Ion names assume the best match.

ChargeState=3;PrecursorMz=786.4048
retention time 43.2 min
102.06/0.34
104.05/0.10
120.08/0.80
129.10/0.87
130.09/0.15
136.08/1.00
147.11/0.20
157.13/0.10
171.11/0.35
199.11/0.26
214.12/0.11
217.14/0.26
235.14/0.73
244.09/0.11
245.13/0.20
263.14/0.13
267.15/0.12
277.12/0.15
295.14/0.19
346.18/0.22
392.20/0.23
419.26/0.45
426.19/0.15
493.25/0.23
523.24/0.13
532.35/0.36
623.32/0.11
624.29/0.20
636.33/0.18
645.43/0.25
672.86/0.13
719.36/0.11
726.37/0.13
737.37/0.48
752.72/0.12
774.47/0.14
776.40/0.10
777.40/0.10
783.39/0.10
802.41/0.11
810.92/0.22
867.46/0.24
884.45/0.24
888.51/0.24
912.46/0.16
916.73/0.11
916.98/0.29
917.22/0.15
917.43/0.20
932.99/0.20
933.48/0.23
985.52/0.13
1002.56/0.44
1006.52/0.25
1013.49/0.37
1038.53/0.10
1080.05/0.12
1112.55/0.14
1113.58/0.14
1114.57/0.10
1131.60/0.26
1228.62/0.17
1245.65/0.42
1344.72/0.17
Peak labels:
147.11 → y1
419.26 → y4
532.35 → y5
645.43 → y6
774.47 → y7
888.51 → y8
1002.56 → y9
1131.60 → y10
1245.65 → y11
623.32 → y11²⁺
1344.72 → y12
672.86 → y12²⁺
810.92 → y14²⁺
867.46 → y15²⁺
932.99 → y16²⁺
1006.52 → y17²⁺
1080.05 → y18²⁺
752.72 → y19³⁺
199.11 → b2
346.18 → b3
493.25 → b4
624.29 → b5
737.37 → b6
884.45 → b7
1013.49 → b8
1112.55 → b9
129.10 → y1-H2O
130.09 → y1-NH3
1113.58 → y10-H2O
1114.57 → y10-NH3
1228.62 → y11-NH3
802.41 → y14-NH3²⁺
719.36 → b6-H2O
171.11 → a2
214.12 → VN internal
217.14 → PF-CO internal
244.09 → NE internal
245.13 → PF internal
267.15 → FF-CO internal
277.12 → FE internal
295.14 → FF internal
392.20 → PFF internal
426.19 → FFM internal
523.24 → PFFM internal
636.33 → PFFMI internal
783.39 → PFFMIF internal
102.06 → imm(E)
104.05 → imm(M)
120.08 → imm(F)
Likeliest peptide: TPFFMIFEVNENNEIIGSKK
Posterior probability: 99%
Modifications: none | Elemental formula: C108H165N25O32S | Backbone bonds with an ion: 17 of 19 | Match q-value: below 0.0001 | Protein match: Nitrogenase related protein (MMP0447, Q6M026) | Taxon: Methanococcus maripaludis

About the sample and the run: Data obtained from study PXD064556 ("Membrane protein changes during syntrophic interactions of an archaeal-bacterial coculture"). Species listed for the study: Nitratidesulfovibrio vulgaris str. Hildenborough and Methanococcus maripaludis S2. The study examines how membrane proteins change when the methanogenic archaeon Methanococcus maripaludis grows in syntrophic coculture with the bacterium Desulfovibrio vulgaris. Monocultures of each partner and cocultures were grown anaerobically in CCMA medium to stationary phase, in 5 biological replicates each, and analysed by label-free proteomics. Sample details: treatment: monoculture; material: whole cells; medium: CCMA medium, anaerobic, 37 °C; time: stationary phase. Digestion of the proteins employed trypsin. The peptide ions were fragmented by HCD; the mass spectrometer was Orbitrap Exploris 480.